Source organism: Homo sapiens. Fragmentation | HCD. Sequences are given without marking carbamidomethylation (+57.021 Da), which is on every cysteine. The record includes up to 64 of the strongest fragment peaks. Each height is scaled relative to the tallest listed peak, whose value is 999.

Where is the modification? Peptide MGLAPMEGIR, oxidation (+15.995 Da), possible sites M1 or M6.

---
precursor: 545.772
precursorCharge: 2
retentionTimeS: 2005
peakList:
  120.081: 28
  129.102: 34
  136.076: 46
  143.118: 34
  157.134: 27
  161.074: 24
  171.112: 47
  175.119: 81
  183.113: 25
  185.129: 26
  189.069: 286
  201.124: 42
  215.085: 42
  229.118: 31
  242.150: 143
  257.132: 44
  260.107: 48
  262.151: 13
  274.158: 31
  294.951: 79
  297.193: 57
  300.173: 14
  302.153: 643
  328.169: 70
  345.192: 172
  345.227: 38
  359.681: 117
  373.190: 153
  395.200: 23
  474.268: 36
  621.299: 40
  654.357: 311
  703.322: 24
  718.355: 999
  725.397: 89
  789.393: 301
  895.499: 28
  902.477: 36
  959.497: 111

Checked against b3 at 302.153, y6 at 718.355 and y7 at 789.393: M6 fits, no fit for M1. With the modification at M6, the peptide reads MGLAPM[Oxidation]EGIR.

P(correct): 0.99
Identified fragments: 175.12 = y1, 345.23 = y3, 474.27 = y4, 621.30 = y5, 718.36 = y6, 359.68 = y6++, 789.39 = y7, 395.20 = y7++, 902.48 = y8, 959.50 = y9, 189.07 = b2, 302.15 = b3, 373.19 = b4, 654.36 = y6-CH4SO, 725.40 = y7-CH4SO, 895.50 = y9-CH4SO, 161.07 = a2, 274.16 = a3, 143.12 = int GL-CO, 157.13 = int LA-CO, 171.11 = int GL, 185.13 = int LA, 242.15 = int GLA